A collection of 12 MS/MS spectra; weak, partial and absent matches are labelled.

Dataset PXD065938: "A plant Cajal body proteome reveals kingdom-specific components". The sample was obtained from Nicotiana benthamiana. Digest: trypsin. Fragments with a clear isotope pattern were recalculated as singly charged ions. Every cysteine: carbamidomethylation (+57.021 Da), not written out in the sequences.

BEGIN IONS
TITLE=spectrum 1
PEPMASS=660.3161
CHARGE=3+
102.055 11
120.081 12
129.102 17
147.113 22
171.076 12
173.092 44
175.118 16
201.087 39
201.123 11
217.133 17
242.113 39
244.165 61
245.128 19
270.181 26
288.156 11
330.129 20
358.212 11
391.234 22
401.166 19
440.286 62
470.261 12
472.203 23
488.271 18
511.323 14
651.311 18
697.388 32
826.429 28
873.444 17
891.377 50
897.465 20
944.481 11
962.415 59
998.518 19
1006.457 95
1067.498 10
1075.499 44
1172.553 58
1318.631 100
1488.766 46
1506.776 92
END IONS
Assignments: -
First choice: unknown

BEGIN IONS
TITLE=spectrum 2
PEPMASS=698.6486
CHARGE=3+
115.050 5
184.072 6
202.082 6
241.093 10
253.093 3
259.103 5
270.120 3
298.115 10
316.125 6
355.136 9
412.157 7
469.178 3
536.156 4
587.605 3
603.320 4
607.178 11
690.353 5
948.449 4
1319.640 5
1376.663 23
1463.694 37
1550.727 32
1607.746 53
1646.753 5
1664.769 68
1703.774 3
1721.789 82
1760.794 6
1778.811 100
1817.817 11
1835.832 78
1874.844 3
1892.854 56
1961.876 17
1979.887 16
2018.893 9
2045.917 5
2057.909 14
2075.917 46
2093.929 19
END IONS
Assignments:
m/z 115.050: b2 +GG
m/z 259.103: b4 +GS
m/z 316.125: b5 +G
m/z 1646.753: y15-17
m/z 1703.774: y16-17
m/z 1760.794: y17-17
m/z 1817.817: y18-17
m/z 1961.876: y20-17
m/z 2018.893: y21-17
m/z 241.093: b4-18
m/z 298.115: b5-18
m/z 355.136: b6-18
m/z 412.157: b7-18
First choice: GGGSGGGSGSVDFSDIFSVEM(+15.99)K as its M+1 isotope, 20% or NGEENSEGLAPPDEENHKK, 20%

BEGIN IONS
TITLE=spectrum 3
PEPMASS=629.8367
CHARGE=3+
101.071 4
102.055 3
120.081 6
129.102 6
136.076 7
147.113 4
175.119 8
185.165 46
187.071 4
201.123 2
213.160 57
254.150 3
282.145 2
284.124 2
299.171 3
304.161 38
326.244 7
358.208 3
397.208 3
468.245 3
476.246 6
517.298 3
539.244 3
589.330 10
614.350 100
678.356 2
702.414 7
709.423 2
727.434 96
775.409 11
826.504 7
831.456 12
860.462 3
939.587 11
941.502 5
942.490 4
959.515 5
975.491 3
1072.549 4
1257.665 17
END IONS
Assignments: -
First choice: unidentified

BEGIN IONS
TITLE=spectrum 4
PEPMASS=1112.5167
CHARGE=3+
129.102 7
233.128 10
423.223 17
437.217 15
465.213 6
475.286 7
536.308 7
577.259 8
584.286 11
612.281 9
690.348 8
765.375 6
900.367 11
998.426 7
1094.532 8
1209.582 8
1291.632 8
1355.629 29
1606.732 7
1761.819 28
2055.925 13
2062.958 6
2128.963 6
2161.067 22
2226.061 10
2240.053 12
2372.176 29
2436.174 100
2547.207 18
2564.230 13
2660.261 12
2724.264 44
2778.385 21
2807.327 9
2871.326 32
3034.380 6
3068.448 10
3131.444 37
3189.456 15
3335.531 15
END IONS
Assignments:
m/z 475.286: y5
m/z 998.426: y9
m/z 1355.629: y12 +PFI
m/z 2055.925: y19
m/z 2240.053: y21 +IA
m/z 2436.174: y23 +PV
m/z 2564.230: y24 +Q
m/z 2724.264: y25 +C
m/z 2871.326: y26 +F
m/z 3034.380: y27 +Y
m/z 3131.444: y28 +P
m/z 465.213: b4
m/z 612.281: b5 +F
m/z 900.367: b7 +CQ
m/z 1209.582: b10 +PVI
m/z 129.102: y1-18
m/z 1291.632: y12-64
m/z 2062.958: y20-64
m/z 2372.176: y23-64
m/z 2547.207: y24-17
m/z 2660.261: y25-64
m/z 2807.327: y26-64
m/z 437.217: a4
m/z 584.286: a5
m/z 3335.531: parent
First choice: FGPYFCQPVIAGLGDDDKPFICTM(+15.99)DSIGAK, 90%

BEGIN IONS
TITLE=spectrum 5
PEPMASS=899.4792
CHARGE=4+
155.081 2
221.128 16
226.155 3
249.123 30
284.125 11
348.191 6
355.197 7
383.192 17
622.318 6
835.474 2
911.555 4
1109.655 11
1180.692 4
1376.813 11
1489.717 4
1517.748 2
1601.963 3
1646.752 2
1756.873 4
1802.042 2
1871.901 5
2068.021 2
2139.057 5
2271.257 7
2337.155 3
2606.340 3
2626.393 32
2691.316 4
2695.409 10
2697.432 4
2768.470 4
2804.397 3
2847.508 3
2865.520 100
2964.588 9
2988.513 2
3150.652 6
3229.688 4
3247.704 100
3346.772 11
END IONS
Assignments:
m/z 911.555: y8
m/z 1109.655: y10 +PT
m/z 1180.692: y11 +A
m/z 1376.813: y13 +PV
m/z 1601.963: y15 +PK
m/z 1802.042: y17 +EA
m/z 2271.257: y21
m/z 2626.393: y24 +PEE
m/z 2697.432: y25 +A
m/z 2768.470: y26 +A
m/z 2865.520: y27 +P
m/z 2964.588: y28 +V
m/z 3150.652: y30 +GE
m/z 3247.704: y31 +P
m/z 3346.772: y32 +V
m/z 249.123: b2 +TF
m/z 348.191: b3 +V
m/z 2847.508: y27-18
m/z 3229.688: y31-18
m/z 221.128: a2
m/z 155.081: internal-PG
m/z 226.155: internal-PK
m/z 284.125: internal-PGE
m/z 355.197: internal-EPK
m/z 383.192: internal-VPGE
First choice: TFVPGEVPAAPEEPKEDEAPKPVAPTPEQIIAIK, 90%

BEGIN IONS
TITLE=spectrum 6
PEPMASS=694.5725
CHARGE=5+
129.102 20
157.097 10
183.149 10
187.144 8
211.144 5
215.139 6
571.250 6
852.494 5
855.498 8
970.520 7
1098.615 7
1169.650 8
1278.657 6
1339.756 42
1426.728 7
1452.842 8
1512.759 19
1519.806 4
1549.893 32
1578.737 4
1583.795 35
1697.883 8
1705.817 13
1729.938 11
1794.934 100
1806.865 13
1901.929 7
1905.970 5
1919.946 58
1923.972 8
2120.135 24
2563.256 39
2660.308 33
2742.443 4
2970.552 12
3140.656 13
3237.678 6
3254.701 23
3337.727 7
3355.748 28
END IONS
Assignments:
m/z 187.144: y3^2+ +ILK
m/z 855.498: y8
m/z 970.520: y9 +D
m/z 1098.615: y10 +K
m/z 1169.650: y11 +A
m/z 1339.756: y13 +GL
m/z 1452.842: y14 +L
m/z 1549.893: y15 +P
m/z 2120.135: y21
m/z 2742.443: y26
m/z 2970.552: y28 +DL
m/z 3140.656: y30 +GL
m/z 3254.701: y31 +N
m/z 3355.748: y32 +T
m/z 215.139: b2 +IT
m/z 1919.946: b18
m/z 129.102: y1-18
m/z 3237.678: y31-17
m/z 3337.727: y32-18
m/z 1901.929: b18-18
m/z 183.149: internal-PL-28
m/z 211.144: internal-PL
m/z 571.250: internal-PGGPFD
First choice: ITNGLDLEDKLHPGGPFDPLGLAKDPDQAAILK, 90%

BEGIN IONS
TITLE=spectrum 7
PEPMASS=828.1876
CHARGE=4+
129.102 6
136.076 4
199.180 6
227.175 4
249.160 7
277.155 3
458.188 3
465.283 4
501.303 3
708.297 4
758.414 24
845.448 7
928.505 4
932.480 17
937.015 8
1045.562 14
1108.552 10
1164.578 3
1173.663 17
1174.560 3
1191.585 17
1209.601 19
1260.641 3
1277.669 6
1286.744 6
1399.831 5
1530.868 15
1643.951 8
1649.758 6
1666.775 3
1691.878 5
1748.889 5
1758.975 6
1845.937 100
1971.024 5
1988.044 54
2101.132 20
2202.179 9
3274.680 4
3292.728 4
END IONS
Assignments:
m/z 758.414: y7
m/z 845.448: y8 +S
m/z 932.480: y9 +S
m/z 1045.562: y10 +L
m/z 1173.663: y11 +K
m/z 1286.744: y12 +I
m/z 1399.831: y13 +L
m/z 1530.868: y14 +M
m/z 1643.951: y15 +I
m/z 1758.975: y16 +D
m/z 937.015: y17^2+ +N
m/z 1988.044: y18 +D
m/z 2101.132: y19 +L
m/z 2202.179: y20 +T
m/z 227.175: b2 +II
m/z 465.283: b4 +TH
m/z 1108.552: b10
m/z 1209.601: b11 +T
m/z 1666.775: b15
m/z 928.505: y17-17^2+
m/z 1971.024: y18-17
m/z 1191.585: b11-18
m/z 1649.758: b15-17
m/z 199.180: a2
m/z 458.188: internal-LDND
First choice: IITHPNFNGNTLDNDIMLIKLSSPATLNSR, 99%

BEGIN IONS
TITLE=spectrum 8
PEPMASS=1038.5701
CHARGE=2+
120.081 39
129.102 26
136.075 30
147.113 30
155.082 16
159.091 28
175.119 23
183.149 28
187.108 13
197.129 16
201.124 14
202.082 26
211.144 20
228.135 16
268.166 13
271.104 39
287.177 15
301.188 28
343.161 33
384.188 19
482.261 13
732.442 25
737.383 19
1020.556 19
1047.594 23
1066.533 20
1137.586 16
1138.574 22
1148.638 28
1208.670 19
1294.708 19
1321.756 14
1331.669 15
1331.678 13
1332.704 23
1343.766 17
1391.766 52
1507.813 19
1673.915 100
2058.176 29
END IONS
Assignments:
m/z 147.113: y1 +K
m/z 1208.670: y10
m/z 1321.756: y11 +L
m/z 1507.813: y13 +DA
m/z 228.135: b2 +LN
m/z 343.161: b3 +D
m/z 129.102: y1-18
m/z 737.383: b7-18
m/z 120.081: imm F
First choice: LNDLLDALDFNQVVIFVK, 90%

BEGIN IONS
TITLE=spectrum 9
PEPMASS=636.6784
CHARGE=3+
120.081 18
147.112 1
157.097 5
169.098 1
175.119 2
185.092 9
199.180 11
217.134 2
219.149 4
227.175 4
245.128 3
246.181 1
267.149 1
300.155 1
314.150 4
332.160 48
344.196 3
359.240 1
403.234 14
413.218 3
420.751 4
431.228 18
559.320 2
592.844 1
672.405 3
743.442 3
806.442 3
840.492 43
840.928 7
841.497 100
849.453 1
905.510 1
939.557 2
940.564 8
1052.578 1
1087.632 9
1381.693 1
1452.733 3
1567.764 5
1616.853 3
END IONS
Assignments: -
First choice: unidentified

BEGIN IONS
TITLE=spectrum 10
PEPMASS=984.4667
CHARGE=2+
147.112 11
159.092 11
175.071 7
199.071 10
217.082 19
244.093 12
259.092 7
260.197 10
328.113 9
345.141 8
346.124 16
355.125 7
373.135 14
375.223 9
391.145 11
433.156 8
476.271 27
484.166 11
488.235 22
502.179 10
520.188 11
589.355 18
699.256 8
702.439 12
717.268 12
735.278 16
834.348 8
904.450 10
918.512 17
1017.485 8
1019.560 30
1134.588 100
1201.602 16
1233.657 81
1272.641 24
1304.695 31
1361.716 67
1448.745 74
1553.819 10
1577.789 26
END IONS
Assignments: -
First choice: no reliable match

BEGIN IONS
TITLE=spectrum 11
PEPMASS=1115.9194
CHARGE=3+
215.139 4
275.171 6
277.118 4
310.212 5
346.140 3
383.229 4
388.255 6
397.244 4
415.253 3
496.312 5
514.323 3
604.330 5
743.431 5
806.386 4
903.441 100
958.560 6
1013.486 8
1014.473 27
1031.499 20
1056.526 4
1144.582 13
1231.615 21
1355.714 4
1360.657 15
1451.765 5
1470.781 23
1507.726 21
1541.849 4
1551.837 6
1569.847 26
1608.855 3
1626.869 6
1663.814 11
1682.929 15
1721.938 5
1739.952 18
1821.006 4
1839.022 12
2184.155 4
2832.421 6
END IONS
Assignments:
m/z 275.171: y3 +GAK
m/z 388.255: y4 +L
m/z 604.330: y6 +TD
m/z 806.386: y8 +SD
m/z 903.441: y9 +P
m/z 1031.499: y10 +Q
m/z 1144.582: y11 +I
m/z 1231.615: y12 +S
m/z 1360.657: y13 +E
m/z 1507.726: y14 +F
m/z 1663.814: y16 +GV
m/z 2832.421: y27
m/z 215.139: b2 +IT
m/z 415.253: b4 +LS
m/z 514.323: b5 +V
m/z 743.431: b7 +TQ
m/z 958.560: b9 +SK
m/z 1470.781: b14
m/z 1569.847: b15 +V
m/z 1682.929: b16 +I
m/z 1739.952: b17 +G
m/z 1839.022: b18 +V
m/z 1013.486: y10-18
m/z 1014.473: y10-17
m/z 310.212: b3-18
m/z 397.244: b4-18
m/z 496.312: b5-18
m/z 1551.837: b15-18
m/z 1721.938: b17-18
m/z 1821.006: b18-18
m/z 2184.155: b21-18
m/z 1541.849: a15
m/z 277.118: internal-FE
First choice: ITLSVTQSKPQTGEVIGVFESIQPSDTDLGAK, 99%

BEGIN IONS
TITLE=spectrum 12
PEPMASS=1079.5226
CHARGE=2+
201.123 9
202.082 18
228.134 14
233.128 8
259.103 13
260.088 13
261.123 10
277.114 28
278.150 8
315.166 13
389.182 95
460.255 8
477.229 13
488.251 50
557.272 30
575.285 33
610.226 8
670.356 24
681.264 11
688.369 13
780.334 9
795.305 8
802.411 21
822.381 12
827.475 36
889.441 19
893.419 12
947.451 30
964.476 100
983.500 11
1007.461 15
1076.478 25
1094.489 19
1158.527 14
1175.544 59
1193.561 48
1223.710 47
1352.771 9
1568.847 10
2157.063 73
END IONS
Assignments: -
First choice: unknown